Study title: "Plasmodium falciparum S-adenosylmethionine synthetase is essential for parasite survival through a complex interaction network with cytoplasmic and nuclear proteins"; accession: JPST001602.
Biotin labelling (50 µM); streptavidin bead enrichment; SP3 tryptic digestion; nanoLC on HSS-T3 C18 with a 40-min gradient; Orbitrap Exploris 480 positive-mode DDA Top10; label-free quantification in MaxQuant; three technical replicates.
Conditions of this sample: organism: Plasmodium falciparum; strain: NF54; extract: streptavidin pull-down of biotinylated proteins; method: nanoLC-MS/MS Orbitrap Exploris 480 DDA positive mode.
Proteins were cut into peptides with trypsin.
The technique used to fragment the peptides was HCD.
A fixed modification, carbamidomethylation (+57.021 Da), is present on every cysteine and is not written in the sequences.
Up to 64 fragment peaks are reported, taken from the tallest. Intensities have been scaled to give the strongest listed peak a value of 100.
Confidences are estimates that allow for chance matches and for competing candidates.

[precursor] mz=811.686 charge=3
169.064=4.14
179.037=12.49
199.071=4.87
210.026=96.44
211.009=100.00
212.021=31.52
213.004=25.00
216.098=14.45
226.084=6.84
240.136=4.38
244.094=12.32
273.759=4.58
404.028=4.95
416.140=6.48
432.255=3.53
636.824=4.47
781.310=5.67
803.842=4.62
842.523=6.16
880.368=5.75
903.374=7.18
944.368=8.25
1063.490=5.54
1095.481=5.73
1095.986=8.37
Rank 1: NEGDLVAQKEEFEYDENM[Oxidation]EK, strong
Calculated mass: 2432.0326 Da; Matched intensity: 23%; Backbone bonds with an ion: 6 of 19
Fragment ions: {"216.098": "a2", "226.084": "b2-H2O", "244.094": "b2", "416.140": "b4", "781.310": "y6", "803.842": "y12++", "880.368": "y7-CH4SO", "903.374": "y14++", "944.368": "y7", "1063.490": "y18-CH4SO++", "1095.481": "y18++", "1095.986": "y18++ isotope"}